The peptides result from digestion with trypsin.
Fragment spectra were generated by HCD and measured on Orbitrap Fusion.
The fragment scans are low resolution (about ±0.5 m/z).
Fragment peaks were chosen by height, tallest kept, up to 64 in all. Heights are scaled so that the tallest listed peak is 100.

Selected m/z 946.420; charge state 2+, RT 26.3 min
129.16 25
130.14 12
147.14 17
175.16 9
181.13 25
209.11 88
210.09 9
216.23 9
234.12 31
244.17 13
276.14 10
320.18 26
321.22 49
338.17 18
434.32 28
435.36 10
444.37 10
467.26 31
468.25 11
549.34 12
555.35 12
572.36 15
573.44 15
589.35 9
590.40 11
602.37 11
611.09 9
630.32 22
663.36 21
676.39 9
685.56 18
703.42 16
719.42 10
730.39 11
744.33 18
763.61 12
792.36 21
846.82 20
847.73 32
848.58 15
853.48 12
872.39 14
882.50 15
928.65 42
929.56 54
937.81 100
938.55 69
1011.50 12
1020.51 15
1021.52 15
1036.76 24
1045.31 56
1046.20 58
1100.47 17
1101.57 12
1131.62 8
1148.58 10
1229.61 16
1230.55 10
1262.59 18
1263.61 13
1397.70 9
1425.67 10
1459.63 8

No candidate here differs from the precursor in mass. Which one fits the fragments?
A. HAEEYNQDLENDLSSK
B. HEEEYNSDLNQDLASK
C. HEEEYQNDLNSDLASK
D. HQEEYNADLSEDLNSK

Best fit: A
The b and y ion matches total 19 for A, 4 for B, 5 for C and 6 for D.

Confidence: 99%
Ion assignments: {"937.81": "prec-H2O^2", "209.11": "b2", "321.22": "y3", "467.26": "b4", "234.12": "y2", "434.32": "y4", "320.18": "b3-H2O", "181.13": "a2", "129.16": "y1-H2O", "630.32": "b5", "792.36": "y7", "663.36": "y6", "1262.59": "y11", "744.33": "b6", "338.17": "b3", "1100.47": "b9", "147.14": "y1", "1229.61": "b10", "1020.51": "y9", "872.39": "b7", "1263.61": "y11 13C", "549.34": "y5", "1101.57": "b9 13C", "602.37": "a5", "468.25": "b4 13C", "1148.58": "y10", "1230.55": "b10 13C", "1425.67": "y12", "435.36": "y4 13C", "216.23": "y2-H2O"}